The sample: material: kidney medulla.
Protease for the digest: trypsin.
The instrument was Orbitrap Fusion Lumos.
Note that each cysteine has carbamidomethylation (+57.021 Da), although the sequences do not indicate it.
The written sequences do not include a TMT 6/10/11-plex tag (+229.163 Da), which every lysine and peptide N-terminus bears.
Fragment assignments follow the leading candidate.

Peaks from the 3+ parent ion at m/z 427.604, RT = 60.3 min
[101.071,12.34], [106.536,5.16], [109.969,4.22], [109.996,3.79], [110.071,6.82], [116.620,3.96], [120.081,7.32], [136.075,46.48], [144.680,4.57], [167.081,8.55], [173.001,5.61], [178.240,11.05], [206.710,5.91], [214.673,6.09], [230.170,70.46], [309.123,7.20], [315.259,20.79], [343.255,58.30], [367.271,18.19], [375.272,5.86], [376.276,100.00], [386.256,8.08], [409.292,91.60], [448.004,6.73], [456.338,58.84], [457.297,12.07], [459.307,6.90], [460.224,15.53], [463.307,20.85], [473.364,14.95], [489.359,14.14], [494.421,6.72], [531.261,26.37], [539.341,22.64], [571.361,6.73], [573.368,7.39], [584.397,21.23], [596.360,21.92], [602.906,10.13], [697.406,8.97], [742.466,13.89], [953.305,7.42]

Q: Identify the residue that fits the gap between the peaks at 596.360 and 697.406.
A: A difference of 101.046 is observed; it matches threonine (T), residue mass 101.048.

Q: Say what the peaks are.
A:
- 376.276: y1 +K
- 539.341: y2 +Y
- 596.360: y3 +G
- 697.406: y4 +T
- 343.255: b1 +L
- 456.338: b2 +I
- 584.397: b3 +Q
- 742.466: b5 +TG
- 315.259: a1
- 101.071: imm. Q
- 136.075: imm. Y
- 230.170: intact tag

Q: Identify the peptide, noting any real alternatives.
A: LIQTGYK
Chance of being right: 0.99